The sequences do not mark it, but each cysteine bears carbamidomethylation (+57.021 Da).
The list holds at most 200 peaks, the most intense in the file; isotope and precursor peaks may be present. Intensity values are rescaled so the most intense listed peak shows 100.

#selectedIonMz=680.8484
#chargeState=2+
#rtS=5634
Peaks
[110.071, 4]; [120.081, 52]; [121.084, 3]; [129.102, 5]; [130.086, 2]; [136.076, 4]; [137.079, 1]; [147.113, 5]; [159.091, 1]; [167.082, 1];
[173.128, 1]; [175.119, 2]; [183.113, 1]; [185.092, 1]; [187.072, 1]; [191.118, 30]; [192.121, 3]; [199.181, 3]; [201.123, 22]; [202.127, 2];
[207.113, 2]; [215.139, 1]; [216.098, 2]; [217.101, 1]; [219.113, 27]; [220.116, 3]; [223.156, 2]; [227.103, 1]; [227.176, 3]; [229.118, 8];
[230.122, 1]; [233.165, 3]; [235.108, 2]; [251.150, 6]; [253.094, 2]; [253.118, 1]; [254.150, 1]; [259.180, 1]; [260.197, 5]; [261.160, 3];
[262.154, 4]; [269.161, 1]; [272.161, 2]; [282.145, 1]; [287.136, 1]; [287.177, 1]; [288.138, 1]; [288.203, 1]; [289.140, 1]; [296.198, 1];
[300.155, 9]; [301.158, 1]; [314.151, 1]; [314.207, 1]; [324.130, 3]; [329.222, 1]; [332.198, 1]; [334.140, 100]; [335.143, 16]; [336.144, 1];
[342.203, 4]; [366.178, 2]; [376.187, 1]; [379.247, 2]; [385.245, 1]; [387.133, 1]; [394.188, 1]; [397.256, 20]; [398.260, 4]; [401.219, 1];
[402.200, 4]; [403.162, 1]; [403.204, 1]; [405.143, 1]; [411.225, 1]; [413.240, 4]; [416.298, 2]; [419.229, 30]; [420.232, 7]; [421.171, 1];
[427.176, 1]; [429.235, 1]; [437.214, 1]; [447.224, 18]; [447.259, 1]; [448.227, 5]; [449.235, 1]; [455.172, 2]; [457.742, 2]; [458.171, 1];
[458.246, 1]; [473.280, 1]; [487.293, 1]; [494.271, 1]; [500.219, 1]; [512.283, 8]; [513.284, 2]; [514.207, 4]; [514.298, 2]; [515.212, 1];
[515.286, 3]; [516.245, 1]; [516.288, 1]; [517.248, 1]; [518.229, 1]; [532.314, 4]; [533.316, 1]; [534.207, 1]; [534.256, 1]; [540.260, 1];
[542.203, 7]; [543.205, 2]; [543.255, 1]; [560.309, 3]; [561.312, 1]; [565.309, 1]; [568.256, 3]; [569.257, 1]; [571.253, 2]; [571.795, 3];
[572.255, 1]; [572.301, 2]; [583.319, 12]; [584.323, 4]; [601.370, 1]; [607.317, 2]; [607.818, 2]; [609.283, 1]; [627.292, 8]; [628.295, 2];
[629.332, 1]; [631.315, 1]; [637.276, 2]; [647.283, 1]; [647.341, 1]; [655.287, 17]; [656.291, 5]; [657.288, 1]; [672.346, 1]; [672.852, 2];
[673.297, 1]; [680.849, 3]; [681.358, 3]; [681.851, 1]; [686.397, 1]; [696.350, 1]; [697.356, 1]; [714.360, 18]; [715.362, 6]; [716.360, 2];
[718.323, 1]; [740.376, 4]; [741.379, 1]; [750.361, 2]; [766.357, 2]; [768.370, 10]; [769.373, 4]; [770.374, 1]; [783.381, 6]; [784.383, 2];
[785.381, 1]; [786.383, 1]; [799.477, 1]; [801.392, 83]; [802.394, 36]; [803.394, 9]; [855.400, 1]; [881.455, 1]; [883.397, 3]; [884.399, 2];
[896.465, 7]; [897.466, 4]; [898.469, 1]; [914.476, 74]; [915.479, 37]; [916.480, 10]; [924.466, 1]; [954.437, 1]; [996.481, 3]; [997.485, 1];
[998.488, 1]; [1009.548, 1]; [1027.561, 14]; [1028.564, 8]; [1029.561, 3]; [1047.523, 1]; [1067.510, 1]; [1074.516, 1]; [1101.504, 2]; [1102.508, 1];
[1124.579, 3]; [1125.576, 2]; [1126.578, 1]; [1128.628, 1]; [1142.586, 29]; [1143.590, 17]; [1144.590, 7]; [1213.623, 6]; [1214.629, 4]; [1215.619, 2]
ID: FADILSMADHLK
Certainty: 0.99
Mods: none; Calculated mass: 1359.6857 Da; Intensity explained: 82%; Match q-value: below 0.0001; Source protein: F-box only protein 30 (Fbxo30, Q8BJL1)
Peak assignments:
- immonium H, 110.071
- immonium F, 120.081
- immonium F M+1, 121.084
- y1-H2O, 129.102
- y1-NH3, 130.086
- y1, 147.113
- int LS-CO, 173.128
- int LS-H2O, 183.113
- int AD, 187.072
- a2, 191.118
- a2 M+1, 192.121
- int IL-CO, 199.181
- int LS, 201.123
- int LS M+1, 202.127
- b2, 219.113
- b2 M+1, 220.116
- int HL-CO, 223.156
- int IL, 227.176
- int DI, 229.118
- int DI M+1, 230.122
- int HL, 251.150
- int DH, 253.094
- y2, 260.197
- int ILS-H2O, 296.198
- int ADI, 300.155
- int ADI M+1, 301.158
- int ILS, 314.207
- int ADH, 324.130
- b3, 334.140
- b3 M+1, 335.143
- b3 M+2, 336.144
- int DIL, 342.203
- int DHL, 366.178
- y3-H2O, 379.247
- y3, 397.256
- y3 M+1, 398.260
- int LSMA, 403.204
- int SMAD, 405.143
- int ADIL, 413.240
- a4, 419.229
- a4 M+1, 420.232
- int DILS, 429.235
- int ADHL, 437.214
- b4, 447.224
- b4 M+1, 448.227
- int MADH, 455.172
- y8++, 457.742
- y8++ M+1, 458.246
- y4-H2O, 494.271
- y4, 512.283
- y4 M+1, 513.284
- a5, 532.314
- a5 M+1, 533.316
- b5, 560.309
- b5 M+1, 561.312
- y5-H2O, 565.309
- y10++, 571.795
- y10++ M+1, 572.301
- y5, 583.319
- y5 M+1, 584.323
- y11++, 607.317
- y11++ M+1, 607.818
- b6-H2O, 629.332
- b6, 647.341
- parent++, 680.849
- y6-H2O, 696.350
- y6-H2O M+1, 697.356
- y6, 714.360
- y6 M+1, 715.362
- y6 M+2, 716.360
- y7-H2O, 783.381
- y7-H2O M+1, 784.383
- y7-H2O M+2, 785.381
- y7, 801.392
- y7 M+1, 802.394
- y7 M+2, 803.394
- y8-H2O, 896.465
- y8-H2O M+1, 897.466
- y8-H2O M+2, 898.469
- y8, 914.476
- y8 M+1, 915.479
- y8 M+2, 916.480
- y9-H2O, 1009.548
- y9, 1027.561
- y9 M+1, 1028.564
- y9 M+2, 1029.561
- b10, 1101.504
- b10 M+1, 1102.508
- y10-H2O, 1124.579
- y10-H2O M+1, 1125.576
- y10-H2O M+2, 1126.578
- y10, 1142.586
- y10 M+1, 1143.590
- y10 M+2, 1144.590
- y11, 1213.623
- y11 M+1, 1214.629

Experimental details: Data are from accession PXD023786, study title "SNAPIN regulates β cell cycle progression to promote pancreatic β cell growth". The biological source of the sample is Mus musculus. Conditions of this sample: strain: Min6; material: pancreatic beta cell line cells; treatment: anti-Flag pull-down; extract: Flag immunoprecipitation eluate. The proteins were cleaved with trypsin. Peptides were fragmented with HCD and the spectra were recorded on Orbitrap Fusion Lumos.